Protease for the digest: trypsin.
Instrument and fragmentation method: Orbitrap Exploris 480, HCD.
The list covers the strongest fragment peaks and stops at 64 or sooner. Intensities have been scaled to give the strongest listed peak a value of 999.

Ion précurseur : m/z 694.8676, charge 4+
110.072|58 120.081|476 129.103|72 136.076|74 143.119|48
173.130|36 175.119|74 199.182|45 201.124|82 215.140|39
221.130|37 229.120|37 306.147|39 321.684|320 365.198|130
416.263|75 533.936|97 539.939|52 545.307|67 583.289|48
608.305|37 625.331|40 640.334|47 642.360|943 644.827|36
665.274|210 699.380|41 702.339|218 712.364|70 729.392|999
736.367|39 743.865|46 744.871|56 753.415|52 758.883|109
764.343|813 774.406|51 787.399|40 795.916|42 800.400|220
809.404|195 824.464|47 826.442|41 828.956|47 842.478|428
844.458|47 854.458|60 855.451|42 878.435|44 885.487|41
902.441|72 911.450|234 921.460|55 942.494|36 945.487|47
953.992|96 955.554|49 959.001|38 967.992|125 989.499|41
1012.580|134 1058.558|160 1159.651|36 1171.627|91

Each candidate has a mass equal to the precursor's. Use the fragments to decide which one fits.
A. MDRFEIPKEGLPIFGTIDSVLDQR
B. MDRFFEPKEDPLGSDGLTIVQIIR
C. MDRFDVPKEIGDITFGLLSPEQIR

C; MDRFDVPKEIGDITFGLLSPEQIR. Per candidate, the matched b and y ions number 2 for A, 1 for B and 22 for C.

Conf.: 0.99
What each peak is: 729.392 (y6), 642.360 (y5), 764.343 (b6), 120.081 (imm. F), 842.478 (y7), 321.684 (y5^2+), 911.450 (b16^2+), 800.400 (b14-18^2+), 702.339 (b12^2+), 665.274 (b5), 809.404 (b14^2+), 1012.580 (y9), 365.198 (y6^2+), 967.992 (b17^2+), 758.883 (b13^2+), 201.124 (internal LS), 416.263 (y3), 175.119 (y1), 902.441 (b16-18^2+), 712.364 (b19^3+), 545.307 (y4), 539.939 (b14^3+), 955.554 (y8), 640.334 (internal PKEIGD), 824.464 (y7-18), 885.487 (y16-18^2+), 989.499 (b8), 625.331 (y5-17), 306.147 (internal TFG), 215.140 (internal IT), 229.120 (internal DI), 173.130 (internal LS-28), 644.827 (b11^2+), 1159.651 (y10)